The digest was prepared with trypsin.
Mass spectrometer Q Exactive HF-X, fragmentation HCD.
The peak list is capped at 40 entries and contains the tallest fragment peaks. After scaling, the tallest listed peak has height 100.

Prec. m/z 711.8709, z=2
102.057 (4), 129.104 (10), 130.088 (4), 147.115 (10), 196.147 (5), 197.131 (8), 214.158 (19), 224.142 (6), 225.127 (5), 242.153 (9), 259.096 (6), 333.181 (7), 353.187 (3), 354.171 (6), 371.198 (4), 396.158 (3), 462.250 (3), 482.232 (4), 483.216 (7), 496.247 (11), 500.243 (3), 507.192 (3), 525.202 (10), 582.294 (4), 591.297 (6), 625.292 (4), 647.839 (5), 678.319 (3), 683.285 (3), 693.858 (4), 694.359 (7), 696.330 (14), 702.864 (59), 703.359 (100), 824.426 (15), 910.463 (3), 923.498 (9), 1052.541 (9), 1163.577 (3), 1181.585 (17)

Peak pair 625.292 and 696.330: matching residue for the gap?
Observed difference: 71.038. Matching residue: alanine (A). Residue mass: 71.037.

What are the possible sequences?
* QLEEVKAEYGEK (99%)

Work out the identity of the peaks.
y1 at 147.12, y3 at 333.18, y4 at 496.25, y5 at 625.29, y6 at 696.33, y7 at 824.43, y8 at 923.50, y8++ at 462.25, y9 at 1052.54, y10 at 1181.59, y10++ at 591.30, y11++ at 647.84, b2 at 242.15, b3 at 371.20, b4 at 500.24, y1-H2O at 129.10, y1-NH3 at 130.09, y6-H2O at 678.32, y10-H2O at 1163.58, b2-H2O at 224.14, b2-NH3 at 225.13, b3-H2O at 353.19, b3-NH3 at 354.17, b4-H2O at 482.23, b4-NH3 at 483.22, b8-NH3 at 910.46, a2 at 214.16, precursor-H2O++ at 702.86, precursor-NH3++ at 703.36, int(EE) at 259.10, immonium E at 102.06

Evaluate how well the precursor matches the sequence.
That is an error of +16.5 ppm, since the calculated m/z is 711.8592.

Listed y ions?
y1, y3, y4, y5, y6, y7, y8, y9, y10 and y11.